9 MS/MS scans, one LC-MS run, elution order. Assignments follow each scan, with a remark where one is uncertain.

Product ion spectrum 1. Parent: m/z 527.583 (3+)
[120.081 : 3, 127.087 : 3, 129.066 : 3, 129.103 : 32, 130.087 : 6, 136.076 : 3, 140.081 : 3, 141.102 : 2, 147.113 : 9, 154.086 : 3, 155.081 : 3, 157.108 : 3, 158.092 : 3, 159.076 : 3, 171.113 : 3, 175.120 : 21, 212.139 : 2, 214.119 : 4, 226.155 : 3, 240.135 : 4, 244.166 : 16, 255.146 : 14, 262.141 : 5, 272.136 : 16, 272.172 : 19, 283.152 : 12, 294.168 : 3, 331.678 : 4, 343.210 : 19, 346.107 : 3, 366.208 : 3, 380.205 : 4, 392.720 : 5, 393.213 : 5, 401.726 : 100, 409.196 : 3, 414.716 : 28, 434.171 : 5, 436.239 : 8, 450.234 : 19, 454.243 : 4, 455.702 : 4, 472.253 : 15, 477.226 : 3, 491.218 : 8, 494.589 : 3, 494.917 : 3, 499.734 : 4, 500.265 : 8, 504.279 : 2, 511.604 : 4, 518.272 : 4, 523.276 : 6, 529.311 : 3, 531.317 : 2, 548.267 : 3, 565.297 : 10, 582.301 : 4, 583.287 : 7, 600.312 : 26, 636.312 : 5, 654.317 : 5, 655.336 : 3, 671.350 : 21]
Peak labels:
y1-18	157.108
y1-17	158.092
y1	175.120
y2-17	255.146
b2	272.136
y2	272.172
b4(2+)	283.152
b5(2+)	331.678
y3	343.210
int(PPC(triox))	346.107
b6(2+)	380.205
b3	409.196
y4-18	454.243
b7(2+)	455.702
y4	472.253
b8(2+)	491.218
b4-17	548.267
b4	565.297
y5-18	582.301
y5-17	583.287
y5	600.312
y6-17	654.317
y6	671.350
Rank 1: RDHRPPC(triox)AQEAPR
Match confidence: highly likely
Monoisotopic mass: 1579.7274 Da
Backbone bonds with an ion: 11 of 12
Taxon: Homo sapiens
Stretches of unproven order: R1-D2

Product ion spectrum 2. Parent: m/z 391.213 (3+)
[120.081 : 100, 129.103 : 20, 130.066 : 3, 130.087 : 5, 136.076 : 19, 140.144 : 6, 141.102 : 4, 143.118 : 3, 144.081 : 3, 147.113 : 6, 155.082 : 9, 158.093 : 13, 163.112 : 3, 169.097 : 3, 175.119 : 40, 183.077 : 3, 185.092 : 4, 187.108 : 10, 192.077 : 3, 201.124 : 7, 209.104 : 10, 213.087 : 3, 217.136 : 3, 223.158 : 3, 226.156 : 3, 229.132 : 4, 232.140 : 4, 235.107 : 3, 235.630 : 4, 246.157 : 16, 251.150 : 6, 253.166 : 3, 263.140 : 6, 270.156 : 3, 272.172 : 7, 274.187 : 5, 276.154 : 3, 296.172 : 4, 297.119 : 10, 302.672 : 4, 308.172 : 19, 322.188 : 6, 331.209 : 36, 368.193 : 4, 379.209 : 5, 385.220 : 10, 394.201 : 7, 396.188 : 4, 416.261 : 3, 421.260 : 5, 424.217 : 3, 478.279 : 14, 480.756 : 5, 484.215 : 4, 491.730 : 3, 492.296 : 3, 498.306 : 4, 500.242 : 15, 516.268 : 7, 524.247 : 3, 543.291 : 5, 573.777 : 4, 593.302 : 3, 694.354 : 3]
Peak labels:
immonium F	120.081
a2	143.118
y1-17	158.093
y1	175.119
int(AH)	209.104
int(HL-28)	223.158
int(HL)	251.150
y2	274.187
b3	308.172
int(AHL)	322.188
y3	331.209
b4	421.260
y8-17(2+)	424.217
y4	478.279
b5	492.296
y5	593.302
b7	694.354
Rank 1: VAHLASDFGVR
Match confidence: almost certain
Monoisotopic mass: 1170.6146 Da
Backbone bonds with an ion: 8 of 10
Taxon: Homo sapiens
Stretches of unproven order: V1-H3

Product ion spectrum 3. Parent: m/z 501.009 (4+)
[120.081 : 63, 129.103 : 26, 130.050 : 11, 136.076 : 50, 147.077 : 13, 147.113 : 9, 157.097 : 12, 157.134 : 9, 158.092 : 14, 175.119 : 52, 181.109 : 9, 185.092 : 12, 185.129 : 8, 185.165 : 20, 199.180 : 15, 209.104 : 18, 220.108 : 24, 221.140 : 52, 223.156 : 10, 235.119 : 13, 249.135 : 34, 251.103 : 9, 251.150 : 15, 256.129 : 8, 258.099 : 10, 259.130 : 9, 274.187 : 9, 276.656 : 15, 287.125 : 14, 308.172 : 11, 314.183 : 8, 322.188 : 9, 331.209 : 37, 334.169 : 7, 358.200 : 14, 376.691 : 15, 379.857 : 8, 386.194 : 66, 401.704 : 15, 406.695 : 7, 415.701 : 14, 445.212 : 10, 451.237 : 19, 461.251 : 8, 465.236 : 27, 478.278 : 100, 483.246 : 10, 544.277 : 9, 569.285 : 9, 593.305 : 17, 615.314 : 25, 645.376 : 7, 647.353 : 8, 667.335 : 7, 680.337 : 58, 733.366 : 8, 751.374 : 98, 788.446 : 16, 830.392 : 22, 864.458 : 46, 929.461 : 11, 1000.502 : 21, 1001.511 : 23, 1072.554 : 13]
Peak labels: nothing assigned
Rank 1: not identified

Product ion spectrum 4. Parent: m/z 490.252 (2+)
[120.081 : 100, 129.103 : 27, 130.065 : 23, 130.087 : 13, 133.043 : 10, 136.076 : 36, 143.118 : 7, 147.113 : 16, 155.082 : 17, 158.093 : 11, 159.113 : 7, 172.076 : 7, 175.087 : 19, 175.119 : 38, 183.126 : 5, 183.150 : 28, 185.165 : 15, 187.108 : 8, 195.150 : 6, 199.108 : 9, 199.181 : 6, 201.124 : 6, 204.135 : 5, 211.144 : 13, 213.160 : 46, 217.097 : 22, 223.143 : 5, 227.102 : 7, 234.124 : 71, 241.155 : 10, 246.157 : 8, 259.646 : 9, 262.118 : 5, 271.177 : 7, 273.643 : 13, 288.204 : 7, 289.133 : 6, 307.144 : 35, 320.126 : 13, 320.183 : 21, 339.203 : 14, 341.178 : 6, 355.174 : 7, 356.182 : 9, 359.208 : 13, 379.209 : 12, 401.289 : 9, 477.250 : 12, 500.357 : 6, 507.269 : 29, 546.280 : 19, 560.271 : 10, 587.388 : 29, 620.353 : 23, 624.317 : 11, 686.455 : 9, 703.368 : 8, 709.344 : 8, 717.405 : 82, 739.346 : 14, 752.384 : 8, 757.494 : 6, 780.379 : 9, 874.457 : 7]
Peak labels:
immonium F	120.081
y1-18	129.103
y1-17	130.087
immonium C(cam)	133.043
y1	147.113
a2	213.160
b2-18	223.143
b2	241.155
y2-18	289.133
y2	307.144
int(DFG)	320.126
b3	356.182
y4	477.250
b5	560.271
y5	624.317
y6	739.346
Rank 1: (+26)-ITDFGLC(cam)K
Match confidence: highly likely
Monoisotopic mass: 978.4845 Da
Backbone bonds with an ion: 6 of 7
Stretches of unproven order: I1-T2

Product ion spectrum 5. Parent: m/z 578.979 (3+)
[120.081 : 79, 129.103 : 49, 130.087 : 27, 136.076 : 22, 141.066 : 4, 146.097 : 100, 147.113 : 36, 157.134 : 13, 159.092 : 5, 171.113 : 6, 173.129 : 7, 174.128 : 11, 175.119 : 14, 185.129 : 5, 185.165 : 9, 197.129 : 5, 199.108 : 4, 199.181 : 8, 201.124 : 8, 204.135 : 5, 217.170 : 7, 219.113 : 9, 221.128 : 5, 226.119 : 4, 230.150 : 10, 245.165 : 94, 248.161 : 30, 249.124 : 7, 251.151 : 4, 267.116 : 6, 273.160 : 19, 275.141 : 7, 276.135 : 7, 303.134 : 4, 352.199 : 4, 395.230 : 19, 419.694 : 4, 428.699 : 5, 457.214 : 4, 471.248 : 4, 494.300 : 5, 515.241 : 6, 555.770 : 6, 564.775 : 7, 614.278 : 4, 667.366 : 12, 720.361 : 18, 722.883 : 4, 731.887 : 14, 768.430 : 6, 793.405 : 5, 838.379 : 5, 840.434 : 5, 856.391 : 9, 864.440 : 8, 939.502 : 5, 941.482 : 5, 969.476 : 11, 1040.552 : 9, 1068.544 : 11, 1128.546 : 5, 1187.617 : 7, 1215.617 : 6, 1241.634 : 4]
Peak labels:
immonium F	120.081
y1-18	129.103
y1-17	130.087
y1	147.113
int(PT-28)	171.113
int(SI-28)	173.129
int(PT)	199.108
int(SI)	201.124
int(FT-28)	221.128
y2-18	230.150
a2	245.165
y2	248.161
int(FT)	249.124
b2	273.160
y3	395.230
int(EGNR)	457.214
y4	494.300
b10-18(2+)	555.770
b10(2+)	564.775
y12(2+)	667.366
y13-18(2+)	722.883
y13(2+)	731.887
b10	1128.546
b11	1241.634
Rank 1: (+26)-VFEGNRPTNSIVFTK
Match confidence: more likely than not

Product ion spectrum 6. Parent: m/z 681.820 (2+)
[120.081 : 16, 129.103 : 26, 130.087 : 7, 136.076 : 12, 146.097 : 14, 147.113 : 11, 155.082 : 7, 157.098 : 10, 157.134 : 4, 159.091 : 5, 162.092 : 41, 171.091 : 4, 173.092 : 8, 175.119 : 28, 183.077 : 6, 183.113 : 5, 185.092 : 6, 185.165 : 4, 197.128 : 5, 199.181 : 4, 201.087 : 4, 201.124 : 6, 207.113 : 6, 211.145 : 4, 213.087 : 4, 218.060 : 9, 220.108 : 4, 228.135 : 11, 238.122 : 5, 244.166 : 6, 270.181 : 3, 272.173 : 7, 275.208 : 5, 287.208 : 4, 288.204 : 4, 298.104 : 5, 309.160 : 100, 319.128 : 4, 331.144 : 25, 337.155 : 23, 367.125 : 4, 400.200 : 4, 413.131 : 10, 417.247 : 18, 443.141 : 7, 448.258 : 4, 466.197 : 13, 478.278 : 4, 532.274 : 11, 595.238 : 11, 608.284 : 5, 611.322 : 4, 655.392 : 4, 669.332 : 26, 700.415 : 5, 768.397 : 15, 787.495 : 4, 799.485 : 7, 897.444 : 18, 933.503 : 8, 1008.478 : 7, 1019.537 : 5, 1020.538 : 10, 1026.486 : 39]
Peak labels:
immonium F	120.081
immonium Y	136.076
a1	146.097
y1	175.119
a2	309.160
b2	337.155
y3	417.247
b3	466.197
y4	532.274
b4	595.238
y5	669.332
y6	768.397
y7	897.444
y8-18	1008.478
y8	1026.486
Rank 1: (+26)-FYEEVHDLER
Match confidence: less likely

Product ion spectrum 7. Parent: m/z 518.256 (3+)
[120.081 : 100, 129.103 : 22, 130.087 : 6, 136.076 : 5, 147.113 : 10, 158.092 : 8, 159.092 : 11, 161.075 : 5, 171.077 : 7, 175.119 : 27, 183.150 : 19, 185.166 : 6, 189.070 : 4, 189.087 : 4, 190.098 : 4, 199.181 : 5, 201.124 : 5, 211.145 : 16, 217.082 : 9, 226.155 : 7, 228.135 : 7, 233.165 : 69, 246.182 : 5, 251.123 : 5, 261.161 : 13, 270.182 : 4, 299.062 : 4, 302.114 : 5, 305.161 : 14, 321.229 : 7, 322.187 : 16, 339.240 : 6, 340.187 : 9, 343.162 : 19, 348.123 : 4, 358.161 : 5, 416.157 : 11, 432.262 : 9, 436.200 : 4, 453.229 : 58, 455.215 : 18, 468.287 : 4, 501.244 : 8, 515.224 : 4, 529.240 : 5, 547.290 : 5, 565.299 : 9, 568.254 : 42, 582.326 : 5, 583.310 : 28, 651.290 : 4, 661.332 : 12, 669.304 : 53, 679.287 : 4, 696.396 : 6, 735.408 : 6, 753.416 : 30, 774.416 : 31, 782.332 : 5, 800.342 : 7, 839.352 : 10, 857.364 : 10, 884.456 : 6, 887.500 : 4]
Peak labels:
immonium F	120.081
y1-17	158.092
int(GM-28)	161.075
y1	175.119
int(PL-28)	183.150
int(GM)	189.070
int(TD-28)	189.087
int(PL)	211.145
int(TD)	217.082
b2	226.155
y2-17	305.161
b3-18	321.229
y2	322.187
b3	339.240
b6-17(2+)	340.187
int(MTD)	348.123
int(LEN(deam))	358.161
y3-17	436.200
y3	453.229
int(PLEN(deam))	455.215
b4	468.287
b5-18	565.299
y4	568.254
b5	583.310
y5-18	651.290
y5	669.304
b6	696.396
b7-18	735.408
b7	753.416
y6-18	782.332
y6	800.342
y7-18	839.352
y7	857.364
b8	884.456
Rank 1: KPLEN(deam)LGMTDMFR
Match confidence: almost certain
Monoisotopic mass: 1551.7425 Da
Backbone bonds with an ion: 11 of 12
Taxon: Homo sapiens
Stretches of unproven order: K1-P2

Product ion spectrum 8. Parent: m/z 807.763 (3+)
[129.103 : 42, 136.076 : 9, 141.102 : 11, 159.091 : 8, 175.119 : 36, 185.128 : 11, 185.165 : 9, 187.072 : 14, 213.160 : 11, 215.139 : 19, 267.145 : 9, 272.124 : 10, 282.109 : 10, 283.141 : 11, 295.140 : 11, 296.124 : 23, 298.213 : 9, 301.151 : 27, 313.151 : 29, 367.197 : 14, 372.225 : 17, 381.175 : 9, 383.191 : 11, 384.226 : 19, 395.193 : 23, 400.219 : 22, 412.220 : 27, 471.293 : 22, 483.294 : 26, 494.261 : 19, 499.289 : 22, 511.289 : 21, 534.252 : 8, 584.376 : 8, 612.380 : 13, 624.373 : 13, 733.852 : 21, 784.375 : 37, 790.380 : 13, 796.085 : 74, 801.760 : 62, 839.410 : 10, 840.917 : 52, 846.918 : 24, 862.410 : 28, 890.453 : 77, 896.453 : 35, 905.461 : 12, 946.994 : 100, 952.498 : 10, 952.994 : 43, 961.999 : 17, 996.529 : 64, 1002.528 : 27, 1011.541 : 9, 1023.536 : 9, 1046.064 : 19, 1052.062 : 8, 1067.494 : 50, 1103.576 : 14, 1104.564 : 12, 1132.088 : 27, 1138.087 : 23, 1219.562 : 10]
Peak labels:
immonium W	159.091
y1	175.119
int(GDV)	272.124
b3-18	283.141
b3	301.151
a4	372.225
b4-17	383.191
b4	400.219
a5	471.293
b10-17(2+)	483.294
b5	499.289
y10(2+)	534.252
a6	584.376
b6	612.380
y14-18(2+)	790.380
prec-18(3+)	801.760
y15-18(2+)	846.918
y16-18(2+)	896.453
y16(2+)	905.461
y17-18(2+)	952.994
y17(2+)	961.999
y18-18(2+)	1002.528
y18(2+)	1011.541
y19-18(2+)	1052.062
y10	1067.494
y21-18(2+)	1138.087
Rank 1: KGDVVIVLTGW(ox)R(me)PGSGFTNTMR
Match confidence: about even

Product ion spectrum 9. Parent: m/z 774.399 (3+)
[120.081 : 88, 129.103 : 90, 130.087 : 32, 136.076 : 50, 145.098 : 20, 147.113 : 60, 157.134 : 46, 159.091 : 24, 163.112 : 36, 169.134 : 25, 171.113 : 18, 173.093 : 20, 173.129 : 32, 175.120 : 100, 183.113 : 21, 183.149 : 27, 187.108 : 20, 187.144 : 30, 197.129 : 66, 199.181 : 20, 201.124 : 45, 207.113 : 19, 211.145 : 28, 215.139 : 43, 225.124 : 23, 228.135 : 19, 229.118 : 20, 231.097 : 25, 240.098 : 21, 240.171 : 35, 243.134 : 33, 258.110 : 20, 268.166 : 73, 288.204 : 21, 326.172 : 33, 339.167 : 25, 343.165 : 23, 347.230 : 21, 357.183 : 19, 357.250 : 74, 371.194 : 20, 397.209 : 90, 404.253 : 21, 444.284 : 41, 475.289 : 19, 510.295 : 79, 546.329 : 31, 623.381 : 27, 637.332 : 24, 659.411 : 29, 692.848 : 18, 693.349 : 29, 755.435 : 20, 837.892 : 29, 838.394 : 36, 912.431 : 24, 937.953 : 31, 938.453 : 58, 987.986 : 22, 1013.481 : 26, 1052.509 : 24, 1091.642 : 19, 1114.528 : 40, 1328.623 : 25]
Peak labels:
y1-18	129.103
y1-17	130.087
immonium Y	136.076
y1	147.113
a2	240.171
b2	268.166
int(QEI)	371.194
b3	397.209
y3	404.253
b4	510.295
b5	623.381
y7	912.431
y8	1013.481
y9	1114.528
y11	1328.623
Rank 1: (+26)-IQEIIEQLDVTTSEYEKEK
Match confidence: highly likely
Monoisotopic mass: 2320.1686 Da
Backbone bonds with an ion: 10 of 18
Taxon: Homo sapiens
Stretches of unproven order: I1-Q2, E6-L8, D9-V10, S13-E16, K17-E18

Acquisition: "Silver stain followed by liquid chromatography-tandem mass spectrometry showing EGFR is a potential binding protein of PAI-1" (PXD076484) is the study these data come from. Organism: Homo sapiens. Sample details: strain: Panc-1; material: pancreatic ductal adenocarcinoma cells; treatment: pull-down with bait Flag-PAI-1; extract: anti-Flag immunoprecipitate. The protease used was trypsin. The fragmentation method was HCD, and the measurements were made on Q Exactive Plus.